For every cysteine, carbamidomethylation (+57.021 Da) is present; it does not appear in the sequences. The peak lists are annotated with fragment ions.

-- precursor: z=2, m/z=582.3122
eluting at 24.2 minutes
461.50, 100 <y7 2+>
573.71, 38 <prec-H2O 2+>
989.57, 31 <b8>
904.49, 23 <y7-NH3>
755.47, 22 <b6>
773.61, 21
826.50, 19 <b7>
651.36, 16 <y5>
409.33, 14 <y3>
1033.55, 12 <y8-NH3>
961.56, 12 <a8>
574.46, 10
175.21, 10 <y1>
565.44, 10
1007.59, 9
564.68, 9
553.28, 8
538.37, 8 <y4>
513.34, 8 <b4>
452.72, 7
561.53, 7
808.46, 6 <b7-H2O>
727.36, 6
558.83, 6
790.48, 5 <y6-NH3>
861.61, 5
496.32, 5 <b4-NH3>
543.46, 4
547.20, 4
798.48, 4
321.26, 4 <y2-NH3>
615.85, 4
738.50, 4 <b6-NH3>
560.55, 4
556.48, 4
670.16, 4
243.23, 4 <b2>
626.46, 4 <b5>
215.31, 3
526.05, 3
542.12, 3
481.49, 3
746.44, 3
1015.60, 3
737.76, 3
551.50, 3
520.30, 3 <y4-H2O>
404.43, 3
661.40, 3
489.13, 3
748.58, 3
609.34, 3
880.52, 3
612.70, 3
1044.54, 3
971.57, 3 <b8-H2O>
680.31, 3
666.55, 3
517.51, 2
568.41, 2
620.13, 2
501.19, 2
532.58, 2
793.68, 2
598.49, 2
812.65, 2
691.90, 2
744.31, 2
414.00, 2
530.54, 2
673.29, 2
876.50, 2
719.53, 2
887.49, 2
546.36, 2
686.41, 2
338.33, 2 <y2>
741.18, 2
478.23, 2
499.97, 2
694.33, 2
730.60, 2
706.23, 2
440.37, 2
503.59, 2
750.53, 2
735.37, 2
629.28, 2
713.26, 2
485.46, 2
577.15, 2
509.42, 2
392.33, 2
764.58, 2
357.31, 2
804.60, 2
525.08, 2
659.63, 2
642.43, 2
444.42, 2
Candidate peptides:
* LENRIEAYR (almost certain, 99%)
PTMs: none
Calculated mass: 1162.6095 Da
Matched intensity: 57%
Measured neutral mass: 1162.610 Da
Residues the ladder does not order: L1-E2, N3-R4

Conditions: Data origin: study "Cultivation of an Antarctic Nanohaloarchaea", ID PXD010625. Conditions of this sample: run type: fraction series; organism: Candidatus Nanohaloarchaeum antarcticus with Halorubrum lacusprofundi (enrichment co-culture); material: cells (whole cell protein extract); extract: SDS-PAGE gel slice, in-gel trypsin digest; fraction: gel slice 52-95 kDa. For digestion, trypsin was used. These spectra were measured on Orbitrap Fusion Lumos. Fragment tolerance: 0.5 m/z.